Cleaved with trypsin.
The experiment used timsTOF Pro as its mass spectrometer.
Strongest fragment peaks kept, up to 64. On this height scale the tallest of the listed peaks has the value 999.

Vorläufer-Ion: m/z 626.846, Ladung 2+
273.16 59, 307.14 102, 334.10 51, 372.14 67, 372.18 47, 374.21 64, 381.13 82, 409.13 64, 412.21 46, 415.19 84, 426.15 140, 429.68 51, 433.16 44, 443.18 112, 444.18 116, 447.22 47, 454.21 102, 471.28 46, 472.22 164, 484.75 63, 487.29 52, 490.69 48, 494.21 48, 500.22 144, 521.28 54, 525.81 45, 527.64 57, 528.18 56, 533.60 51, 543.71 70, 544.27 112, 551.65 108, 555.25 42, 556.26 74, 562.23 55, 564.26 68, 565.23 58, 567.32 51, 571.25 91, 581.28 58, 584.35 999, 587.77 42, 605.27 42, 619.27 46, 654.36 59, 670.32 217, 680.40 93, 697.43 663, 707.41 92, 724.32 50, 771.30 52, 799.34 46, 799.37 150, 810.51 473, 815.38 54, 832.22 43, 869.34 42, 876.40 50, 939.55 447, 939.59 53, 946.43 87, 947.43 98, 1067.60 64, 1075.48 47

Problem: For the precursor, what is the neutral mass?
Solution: 1251.677 Da, i.e. (m/z − 1.00728) × 2.

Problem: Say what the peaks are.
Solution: y3 (374.21); y4 (487.29); y5 (584.35); y6 (697.43); y7 (810.51); y8 (939.55); y9 (1067.60); b4 (443.18); b5 (556.26); y5-NH3 (567.32); y6-NH3 (680.40); b4-NH3 (426.15); a4 (415.19)

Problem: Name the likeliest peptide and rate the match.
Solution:
1. ANQEILPIAQR (high)

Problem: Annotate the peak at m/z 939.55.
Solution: The peak at m/z 939.55 belongs to y8, i.e. the last 8 residues (EILPIAQR), charge 1+.

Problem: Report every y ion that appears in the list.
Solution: y3, y4, y5, y6, y7, y8 and y9.

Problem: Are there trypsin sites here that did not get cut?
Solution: There are none.

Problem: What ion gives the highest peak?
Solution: The signal at m/z 584.35 is annotated y5: the last 5 residues (PIAQR), charge 1+.